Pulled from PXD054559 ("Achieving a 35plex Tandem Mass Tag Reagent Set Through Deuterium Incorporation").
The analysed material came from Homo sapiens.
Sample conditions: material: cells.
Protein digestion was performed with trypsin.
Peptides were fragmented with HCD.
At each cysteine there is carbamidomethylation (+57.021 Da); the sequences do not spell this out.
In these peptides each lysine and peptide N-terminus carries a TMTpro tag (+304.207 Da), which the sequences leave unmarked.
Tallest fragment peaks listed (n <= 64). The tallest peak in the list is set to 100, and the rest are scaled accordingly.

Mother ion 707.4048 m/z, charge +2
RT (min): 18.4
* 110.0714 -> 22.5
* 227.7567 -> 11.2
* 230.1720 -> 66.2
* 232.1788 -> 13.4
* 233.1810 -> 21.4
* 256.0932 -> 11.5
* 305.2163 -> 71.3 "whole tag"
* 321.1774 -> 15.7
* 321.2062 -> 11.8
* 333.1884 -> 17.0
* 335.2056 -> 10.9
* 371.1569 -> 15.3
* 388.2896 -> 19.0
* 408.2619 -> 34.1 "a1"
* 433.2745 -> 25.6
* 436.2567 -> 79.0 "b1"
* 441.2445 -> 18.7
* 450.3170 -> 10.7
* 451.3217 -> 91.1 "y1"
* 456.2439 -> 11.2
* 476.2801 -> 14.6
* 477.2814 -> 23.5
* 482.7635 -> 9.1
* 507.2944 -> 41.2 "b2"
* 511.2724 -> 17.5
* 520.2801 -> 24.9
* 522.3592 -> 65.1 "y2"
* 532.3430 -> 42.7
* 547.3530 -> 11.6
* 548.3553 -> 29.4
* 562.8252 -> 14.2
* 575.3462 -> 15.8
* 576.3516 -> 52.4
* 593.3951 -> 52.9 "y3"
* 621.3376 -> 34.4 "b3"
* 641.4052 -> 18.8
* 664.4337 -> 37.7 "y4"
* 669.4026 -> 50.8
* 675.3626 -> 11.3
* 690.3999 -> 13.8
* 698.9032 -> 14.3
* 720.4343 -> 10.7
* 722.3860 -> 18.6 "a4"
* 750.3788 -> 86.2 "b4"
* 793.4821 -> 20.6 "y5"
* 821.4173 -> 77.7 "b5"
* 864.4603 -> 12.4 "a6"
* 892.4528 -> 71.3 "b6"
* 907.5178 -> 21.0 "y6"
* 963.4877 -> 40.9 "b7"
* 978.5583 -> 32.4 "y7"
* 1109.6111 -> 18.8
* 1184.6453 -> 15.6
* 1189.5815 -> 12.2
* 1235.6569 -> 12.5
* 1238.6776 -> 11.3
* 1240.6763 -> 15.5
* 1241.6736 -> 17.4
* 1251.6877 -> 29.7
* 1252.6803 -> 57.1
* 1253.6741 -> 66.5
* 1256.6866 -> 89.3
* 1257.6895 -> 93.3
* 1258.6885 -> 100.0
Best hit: MANEAAAK
Estimated probability: 99%
Modifications: only the fixed ones; Calculated mass: 1412.7943 Da; Mass error: +0.5 ppm; Bonds covered: 7 of 7; Measured neutral mass: 1412.795 Da; Stretches of unproven order: none